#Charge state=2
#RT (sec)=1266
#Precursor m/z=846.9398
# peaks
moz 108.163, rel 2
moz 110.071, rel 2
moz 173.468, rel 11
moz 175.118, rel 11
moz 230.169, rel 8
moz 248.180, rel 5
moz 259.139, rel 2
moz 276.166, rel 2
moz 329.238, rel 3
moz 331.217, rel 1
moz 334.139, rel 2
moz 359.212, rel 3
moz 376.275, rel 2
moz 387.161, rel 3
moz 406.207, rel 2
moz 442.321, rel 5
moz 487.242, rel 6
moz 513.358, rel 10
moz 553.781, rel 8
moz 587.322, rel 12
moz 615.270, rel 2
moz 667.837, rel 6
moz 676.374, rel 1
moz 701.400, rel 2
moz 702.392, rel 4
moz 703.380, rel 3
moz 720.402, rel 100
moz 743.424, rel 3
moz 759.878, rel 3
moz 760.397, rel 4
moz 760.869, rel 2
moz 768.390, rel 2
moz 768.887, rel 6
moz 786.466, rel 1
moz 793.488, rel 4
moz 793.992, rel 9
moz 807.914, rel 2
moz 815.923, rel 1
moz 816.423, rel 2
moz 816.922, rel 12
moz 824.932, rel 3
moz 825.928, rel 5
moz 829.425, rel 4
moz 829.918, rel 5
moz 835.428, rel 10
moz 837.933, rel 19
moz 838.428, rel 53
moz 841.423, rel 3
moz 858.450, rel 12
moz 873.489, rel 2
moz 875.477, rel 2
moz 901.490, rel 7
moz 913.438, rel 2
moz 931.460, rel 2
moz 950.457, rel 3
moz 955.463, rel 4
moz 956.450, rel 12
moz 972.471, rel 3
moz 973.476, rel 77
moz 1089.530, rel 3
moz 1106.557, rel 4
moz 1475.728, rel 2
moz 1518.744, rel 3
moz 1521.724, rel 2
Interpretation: (+229.16)-ELDRDDPLSFTR, 0.99
Modifications: a TMT 6/10/11-plex tag on the N-terminus; Molecular formula: C70[13C]4H118N19[15N]O25; Monoisotopic mass: 1691.8682 Da; Mass error: -1.8 ppm; Intensity explained: 74%; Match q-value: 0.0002; Protein: Kynureninase (BNA5, G0S6V5); Protein positions: 18-29; Taxon: Chaetomium thermophilum; Precursor neutral mass: 1691.865 Da; Order not shown by the fragments: L2-D3, P7-F10
Annotated peaks:
ion	m/z
y6	720.402
b6	973.476
parent-NH3^2	838.428
parent-H2O^2	837.933
b6-NH3	956.450
b5	858.450
b3	587.322
y1	175.118
y7	835.428
tag ion	230.169
y9^2	553.781
b6^2	487.242
y11^2	667.837
b6-H2O	955.463
y6-H2O	702.392
y9	1106.557
b1	359.212
b5-NH3	841.423
y6-NH3	703.380
y8	950.457
int. DRD	387.161
b4	743.424
b11^2	759.878
y9-NH3	1089.530
y2-NH3	259.139
y2	276.166
y3-NH3	406.207
a1	331.217

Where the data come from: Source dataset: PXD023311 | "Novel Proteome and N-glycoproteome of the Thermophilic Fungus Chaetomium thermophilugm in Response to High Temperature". This one is from Thermochaetoides thermophila. Sample details: strain: CGMCC 3.17990; material: mycelium; medium: CCM medium; time: 3 days growth; temperature: 30, 50 and 55 °C mixed in one TMT set; fraction: 9. Enzyme used for proteolysis: trypsin. Mass spectrometer Q Exactive Plus, fragmentation HCD.